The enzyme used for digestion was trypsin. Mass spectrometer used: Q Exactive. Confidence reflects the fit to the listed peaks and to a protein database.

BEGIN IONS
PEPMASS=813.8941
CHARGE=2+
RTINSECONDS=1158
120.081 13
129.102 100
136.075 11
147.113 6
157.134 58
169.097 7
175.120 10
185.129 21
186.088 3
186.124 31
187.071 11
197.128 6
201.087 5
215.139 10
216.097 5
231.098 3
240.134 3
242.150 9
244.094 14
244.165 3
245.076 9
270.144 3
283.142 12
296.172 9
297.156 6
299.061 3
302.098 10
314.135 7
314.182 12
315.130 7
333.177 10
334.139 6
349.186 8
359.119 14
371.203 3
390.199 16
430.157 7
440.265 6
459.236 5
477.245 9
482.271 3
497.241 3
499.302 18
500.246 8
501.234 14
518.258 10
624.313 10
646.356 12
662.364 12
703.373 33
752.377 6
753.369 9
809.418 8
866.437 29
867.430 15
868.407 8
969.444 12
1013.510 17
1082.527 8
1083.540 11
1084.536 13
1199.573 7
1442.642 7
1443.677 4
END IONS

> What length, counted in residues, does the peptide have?
16 residues.

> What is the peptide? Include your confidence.
ALGGEDAFYGKQGKGE - confident

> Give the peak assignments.
120.08 (imm. F), 136.08 (imm. Y), 157.13 (a2), 185.13 (b2), 187.07 (y2-H2O), 242.15 (b3), 244.09 (internal GGE), 302.10 (internal GED), 314.18 (internal GKQ), 333.18 (y3), 334.14 (internal DAF), 349.19 (internal YGK), 359.12 (internal GGED), 371.20 (internal GKQG), 390.20 (y4), 477.25 (internal YGKQ), 500.25 (y5-H2O), 501.23 (y5-NH3), 518.26 (y5), 646.36 (y6), 703.37 (y7), 866.44 (y8), 1013.51 (y9), 1084.54 (y10), 1199.57 (y11)

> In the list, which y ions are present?
y3, y4, y5, y6, y7, y8, y9, y10 and y11.